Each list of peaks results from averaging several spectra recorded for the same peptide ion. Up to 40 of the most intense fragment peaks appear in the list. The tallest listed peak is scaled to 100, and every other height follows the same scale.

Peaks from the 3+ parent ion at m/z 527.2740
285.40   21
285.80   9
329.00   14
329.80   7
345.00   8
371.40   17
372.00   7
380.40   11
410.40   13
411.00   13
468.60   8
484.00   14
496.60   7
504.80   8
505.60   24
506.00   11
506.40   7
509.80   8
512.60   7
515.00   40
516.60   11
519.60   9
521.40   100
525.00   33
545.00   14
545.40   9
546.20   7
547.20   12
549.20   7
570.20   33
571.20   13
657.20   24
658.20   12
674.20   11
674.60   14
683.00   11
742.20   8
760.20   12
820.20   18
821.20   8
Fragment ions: 570.20 is y_5 | 657.20 is y_6 +S | 329.00 is y_6++ | 820.20 is y_7 +Y | 760.20 is b_9 | 505.60 is b_11++ +YS | 742.20 is b_9-H2O | 521.40 is precursor-H2O+++ | 571.20 is y_5 iso1 | 658.20 is y_6 iso1 | 821.20 is y_7 iso1
Peptide: LTGAASSTAYSPQGLR (high)
Modifications: none
Theoretical neutral mass: 1578.8002 Da
Matched intensity: 43%
Protein: Cytochrome c oxidase subunit 7A2-like, mitochondrial (cox7a2l, Q7SXI1)
Order taken from the database: L1-A9, P12-R16

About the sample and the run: The sample was obtained from Danio rerio. Fragmentation was carried out by CID. MS2 resolution: low (0.5 m/z tolerance).